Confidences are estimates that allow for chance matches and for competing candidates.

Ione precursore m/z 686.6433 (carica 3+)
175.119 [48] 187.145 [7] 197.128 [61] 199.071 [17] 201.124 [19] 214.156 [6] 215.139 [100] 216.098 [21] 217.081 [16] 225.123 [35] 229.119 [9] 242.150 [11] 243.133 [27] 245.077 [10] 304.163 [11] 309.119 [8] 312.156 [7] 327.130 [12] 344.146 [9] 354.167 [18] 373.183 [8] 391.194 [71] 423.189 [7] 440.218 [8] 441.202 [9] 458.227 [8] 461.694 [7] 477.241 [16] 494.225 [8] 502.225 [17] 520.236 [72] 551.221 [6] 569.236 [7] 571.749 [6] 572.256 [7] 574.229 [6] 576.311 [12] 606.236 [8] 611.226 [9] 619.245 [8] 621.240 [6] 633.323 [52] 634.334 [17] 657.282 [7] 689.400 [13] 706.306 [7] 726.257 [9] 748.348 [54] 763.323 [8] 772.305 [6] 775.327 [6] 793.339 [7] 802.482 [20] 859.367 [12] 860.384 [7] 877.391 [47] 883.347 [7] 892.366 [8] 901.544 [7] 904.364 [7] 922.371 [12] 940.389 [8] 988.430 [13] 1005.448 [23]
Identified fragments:
mz,ion
175.119,y1 +R
304.163,y2 +E
391.194,y3 +S
520.236,y4 +E
633.323,y5 +L
748.348,y6 +D
877.391,y7 +E
1005.448,y8 +Q
243.133,b2 +EL
611.226,b5 +E[Cation:Al]SQ
940.389,b8 +ISE
373.183,y3-H2O
502.225,y4-H2O
988.430,y8-NH3
494.225,y8-H2O^2+
225.123,b2-H2O
706.306,b6-H2O
793.339,b7-H2O
922.371,b8-H2O
215.139,a2
199.071,internal SE-H2O
201.124,internal IS
214.156,internal QI-CO
216.098,internal SQ
217.081,internal SE
229.119,internal DL
242.150,internal QI
245.077,internal ED
458.227,internal QISE
What it could be:
1. ELESQISELQEDLESER with an aluminium ion in place of three protons (+23.958 Da); the site is not settled 90%
Source protein: Myosin-9 (MYH9, P35579) | Protein positions: 1108-1124 | Organism: Homo sapiens | Measured neutral mass: 2056.908 Da

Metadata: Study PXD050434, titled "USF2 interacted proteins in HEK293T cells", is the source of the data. Taxonomy: Homo sapiens. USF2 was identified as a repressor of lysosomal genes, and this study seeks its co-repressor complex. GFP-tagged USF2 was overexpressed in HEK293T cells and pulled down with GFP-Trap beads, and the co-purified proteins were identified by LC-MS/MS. The sample: strain: HEK293T; material: cells; genotype: overexpression of GFP-USF2; treatment: GFP-Trap pull-down (bait GFP-USF2); extract: GFP-Trap eluate. Cleaved with trypsin. Instrument: Orbitrap Exploris 240 (fragmentation by HCD).